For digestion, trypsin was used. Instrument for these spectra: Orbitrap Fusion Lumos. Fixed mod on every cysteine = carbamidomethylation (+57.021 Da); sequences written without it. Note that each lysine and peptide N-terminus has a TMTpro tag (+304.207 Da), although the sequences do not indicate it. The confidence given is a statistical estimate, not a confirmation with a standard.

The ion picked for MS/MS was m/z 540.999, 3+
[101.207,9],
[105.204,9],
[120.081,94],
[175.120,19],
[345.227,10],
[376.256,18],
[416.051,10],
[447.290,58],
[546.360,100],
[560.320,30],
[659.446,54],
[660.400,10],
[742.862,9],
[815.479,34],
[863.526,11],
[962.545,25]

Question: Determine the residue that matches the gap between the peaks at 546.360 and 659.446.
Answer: Observed difference: 113.086. Matching residue: leucine or isoleucine (L/I). Residue mass: 113.084.

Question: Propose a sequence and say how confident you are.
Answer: AAVLFGVVNTVAR
Posterior probability: 0.99

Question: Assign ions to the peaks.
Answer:
546.360 → b3
120.081 → imm F
447.290 → b2
659.446 → b4
815.479 → y8
560.320 → y5
962.545 → y9
175.120 → y1
376.256 → b1
863.526 → b6
345.227 → y3

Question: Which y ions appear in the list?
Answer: y1, y3, y5, y8 and y9.

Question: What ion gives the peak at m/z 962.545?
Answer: m/z 962.545 is due to y9, that is, the last 9 residues (FGVVNTVAR), charge 1+.

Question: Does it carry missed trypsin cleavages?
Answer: Zero.